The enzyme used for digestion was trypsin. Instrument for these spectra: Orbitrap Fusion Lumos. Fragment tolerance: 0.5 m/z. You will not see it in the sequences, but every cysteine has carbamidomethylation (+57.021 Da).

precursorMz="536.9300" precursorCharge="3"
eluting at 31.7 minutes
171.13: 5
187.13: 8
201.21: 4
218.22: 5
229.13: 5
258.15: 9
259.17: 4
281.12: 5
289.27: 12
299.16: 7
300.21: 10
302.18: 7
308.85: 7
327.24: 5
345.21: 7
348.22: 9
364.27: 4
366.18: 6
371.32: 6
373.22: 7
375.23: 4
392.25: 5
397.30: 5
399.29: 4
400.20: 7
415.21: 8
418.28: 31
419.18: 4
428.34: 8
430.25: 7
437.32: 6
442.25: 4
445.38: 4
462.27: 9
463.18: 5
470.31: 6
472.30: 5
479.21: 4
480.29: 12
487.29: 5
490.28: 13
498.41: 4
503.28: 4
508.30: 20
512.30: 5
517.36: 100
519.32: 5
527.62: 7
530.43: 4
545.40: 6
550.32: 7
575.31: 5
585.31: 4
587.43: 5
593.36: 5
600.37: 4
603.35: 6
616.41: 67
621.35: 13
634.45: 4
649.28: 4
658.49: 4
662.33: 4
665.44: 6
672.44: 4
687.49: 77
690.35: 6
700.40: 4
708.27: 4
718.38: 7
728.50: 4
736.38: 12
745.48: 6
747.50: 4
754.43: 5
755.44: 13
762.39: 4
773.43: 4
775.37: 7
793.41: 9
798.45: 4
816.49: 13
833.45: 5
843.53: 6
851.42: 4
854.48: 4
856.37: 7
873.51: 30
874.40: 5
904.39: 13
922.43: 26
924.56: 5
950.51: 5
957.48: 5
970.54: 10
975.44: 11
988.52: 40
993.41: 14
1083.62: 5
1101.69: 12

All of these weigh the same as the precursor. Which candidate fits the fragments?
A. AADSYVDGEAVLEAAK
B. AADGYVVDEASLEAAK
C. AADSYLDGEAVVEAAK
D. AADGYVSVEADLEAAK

C, peptide AADSYLDGEAVVEAAK.

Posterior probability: 0.99
Annotated peaks:
218.22 y2
289.27 y3
418.28 y4
517.36 y5
616.41 y6
687.49 y7
816.49 y8
873.51 y9
437.32 y9++
988.52 y10
1101.69 y11
258.15 b3
345.21 b4
508.30 b5
621.35 b6
736.38 b7
793.41 b8
922.43 b9
993.41 b10
428.34 y9-H2O++
970.54 y10-H2O
490.28 b5-H2O
603.35 b6-H2O
718.38 b7-H2O
904.39 b9-H2O
975.44 b10-H2O
480.29 a5
419.18 y4 isotope
874.40 y9 isotope